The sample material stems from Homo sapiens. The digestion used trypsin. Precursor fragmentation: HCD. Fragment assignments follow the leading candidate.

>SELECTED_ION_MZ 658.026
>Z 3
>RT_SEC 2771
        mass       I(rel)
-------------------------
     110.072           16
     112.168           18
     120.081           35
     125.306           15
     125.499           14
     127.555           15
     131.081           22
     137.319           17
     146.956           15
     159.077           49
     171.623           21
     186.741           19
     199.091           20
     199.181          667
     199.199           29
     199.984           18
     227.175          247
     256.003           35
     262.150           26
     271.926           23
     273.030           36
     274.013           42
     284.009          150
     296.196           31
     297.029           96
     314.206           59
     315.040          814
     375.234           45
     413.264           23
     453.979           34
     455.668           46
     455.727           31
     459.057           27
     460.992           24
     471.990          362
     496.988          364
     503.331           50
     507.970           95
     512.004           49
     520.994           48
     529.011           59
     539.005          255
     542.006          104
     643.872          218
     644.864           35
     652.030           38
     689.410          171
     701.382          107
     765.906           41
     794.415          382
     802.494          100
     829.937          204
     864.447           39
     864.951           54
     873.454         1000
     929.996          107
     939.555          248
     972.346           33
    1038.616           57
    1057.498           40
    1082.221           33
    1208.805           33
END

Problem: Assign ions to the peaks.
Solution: 110.072 is immonium H, 120.081 is immonium F, 131.081 is SA-CO internal, 159.077 is SA internal, 199.181 is a2, 227.175 is b2, 262.150 is y2, 296.196 is b3-H2O, 314.206 is b3, 375.234 is y3, 503.331 is y4, 643.872 is y10++, 652.030 is precursor-H2O+++, 689.410 is y5, 701.382 is y11++, 765.906 is y12++, 794.415 is y13++, 802.494 is y6, 829.937 is y14++, 864.447 is y15-H2O++, 864.951 is y15-NH3++, 873.454 is y15++, 929.996 is y16++, 939.555 is y7, 1038.616 is y8

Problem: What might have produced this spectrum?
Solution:
  LLSAGEDTFVHIWKLSR | 0.99

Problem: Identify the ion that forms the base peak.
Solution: The m/z 873.454 peak is y15++, meaning the last 15 residues (SAGEDTFVHIWKLSR), charge 2+.

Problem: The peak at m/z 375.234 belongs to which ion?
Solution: The peak at m/z 375.234 is y3: the last 3 residues (LSR), charge 1+.

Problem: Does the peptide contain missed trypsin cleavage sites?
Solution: 1 missed: after K14.

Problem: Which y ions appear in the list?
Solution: y2, y3, y4, y5, y6, y7, y8, y10, y11, y12, y13, y14, y15 and y16.